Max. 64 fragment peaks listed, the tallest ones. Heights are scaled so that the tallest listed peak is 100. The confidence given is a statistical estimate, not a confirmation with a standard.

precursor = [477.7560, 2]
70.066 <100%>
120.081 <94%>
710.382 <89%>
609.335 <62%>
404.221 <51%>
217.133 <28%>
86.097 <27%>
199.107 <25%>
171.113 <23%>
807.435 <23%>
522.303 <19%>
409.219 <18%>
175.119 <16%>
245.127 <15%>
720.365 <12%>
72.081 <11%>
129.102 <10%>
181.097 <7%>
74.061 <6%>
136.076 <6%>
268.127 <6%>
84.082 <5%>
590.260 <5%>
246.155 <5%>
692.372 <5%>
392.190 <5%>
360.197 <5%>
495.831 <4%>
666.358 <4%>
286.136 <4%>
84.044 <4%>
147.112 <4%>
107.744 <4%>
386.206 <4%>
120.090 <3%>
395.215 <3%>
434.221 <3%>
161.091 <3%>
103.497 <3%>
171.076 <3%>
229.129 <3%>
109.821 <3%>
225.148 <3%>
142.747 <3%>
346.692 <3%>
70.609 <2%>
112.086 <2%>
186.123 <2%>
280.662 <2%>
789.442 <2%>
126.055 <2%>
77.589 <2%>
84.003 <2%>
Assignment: FPTSLYAR
Confidence: 99%
Other contenders: none close
Mods: none
Formula: C45H67N11O12
Theoretical neutral mass: 953.4971 Da
Intensity explained: 84%
From protein: Cholesterol oxidase (ASPBRDRAFT_204420, A0A1L9URA2)
Protein's organism: Aspergillus brasiliensis
Observed mass: 953.497 Da
Residues whose order the peaks leave open: none
Fragment ions:
imm(P) 70.066
imm(F) 120.081
y6 710.382
y5 609.335
y7²⁺ 404.221
a2 217.133
imm(L/I) 86.097
PT internal 199.107
PT-CO internal 171.113
y7 807.435
y4 522.303
y3 409.219
y1 175.119
b2 245.127
PT-H2O internal 181.097
imm(T) 74.061
imm(Y) 136.076
y2 246.155
y6-H2O 692.372
y3-NH3 392.190
y7-H2O²⁺ 395.215
y2-NH3 229.129
y6-H2O²⁺ 346.692
imm(R-NH3) 112.086

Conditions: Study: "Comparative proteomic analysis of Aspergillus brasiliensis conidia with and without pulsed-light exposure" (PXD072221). Sample species: Aspergillus brasiliensis CBS 101740. Recorded for this sample: strain: CBS 101740; material: conidia; treatment: pulsed light; dose: 1.24 J/cm2. Enzyme: trypsin. What were the spectra measured on? Q Exactive HF.